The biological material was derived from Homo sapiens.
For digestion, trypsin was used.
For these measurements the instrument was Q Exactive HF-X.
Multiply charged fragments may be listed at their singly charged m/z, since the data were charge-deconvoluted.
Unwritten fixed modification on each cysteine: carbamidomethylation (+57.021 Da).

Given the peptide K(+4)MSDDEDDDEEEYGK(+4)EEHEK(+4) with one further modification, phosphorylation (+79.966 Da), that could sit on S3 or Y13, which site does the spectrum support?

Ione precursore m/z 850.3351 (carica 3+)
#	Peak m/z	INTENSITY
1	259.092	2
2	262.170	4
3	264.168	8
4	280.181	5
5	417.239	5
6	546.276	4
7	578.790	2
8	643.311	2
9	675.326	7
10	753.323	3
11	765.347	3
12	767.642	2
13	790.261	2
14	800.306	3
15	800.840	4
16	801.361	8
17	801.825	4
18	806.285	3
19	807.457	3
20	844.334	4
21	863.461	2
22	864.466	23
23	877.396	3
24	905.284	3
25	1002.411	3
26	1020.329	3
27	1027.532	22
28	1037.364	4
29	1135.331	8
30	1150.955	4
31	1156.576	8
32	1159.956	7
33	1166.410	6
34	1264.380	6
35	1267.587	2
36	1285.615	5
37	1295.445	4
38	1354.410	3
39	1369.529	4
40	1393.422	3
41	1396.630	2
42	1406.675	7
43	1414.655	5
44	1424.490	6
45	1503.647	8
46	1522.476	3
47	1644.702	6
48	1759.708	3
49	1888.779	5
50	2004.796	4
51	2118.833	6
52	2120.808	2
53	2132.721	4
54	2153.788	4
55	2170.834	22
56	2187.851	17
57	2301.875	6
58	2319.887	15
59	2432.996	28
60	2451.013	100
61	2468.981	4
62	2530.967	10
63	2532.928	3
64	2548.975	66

Compatible with y8 at 1027.532, b9 at 1135.331 and y9 at 1156.576: S3. Not compatible: Y13. The answer is S3, corresponding to K(+4)MS(ph)DDEDDDEEEYGK(+4)EEHEK(+4).

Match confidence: almost certain, 99%
Peaks accounted for: y2 = 280.181; y3 = 417.239; y4 = 546.276; y5 = 675.326; y6 = 807.457; y7 = 864.466; y8 = 1027.532; y9 = 1156.576; y9++ = 578.790; y10 = 1285.615; y10++ = 643.311; y11 = 1414.655; y12++ = 765.347; y13 = 1644.702; y14 = 1759.708; y15 = 1888.779; y16++ = 1002.411; y17 = 2118.833; b2 = 264.168; b6 = 790.261; b7 = 905.284; b8 = 1020.329; b9 = 1135.331; b10 = 1264.380; b11 = 1393.422; b12 = 1522.476; y2-H2O = 262.170; y10-H2O = 1267.587; y11-H2O = 1396.630; y18-H3PO4 = 2187.851; y19-H3PO4++ = 1159.956; b9-H3PO4 = 1037.364; b10-H3PO4 = 1166.410; b11-H3PO4 = 1295.445; b12-H3PO4 = 1424.490; b19-H3PO4++ = 1150.955; parent-H2O+++ = 844.334; EE internal = 259.092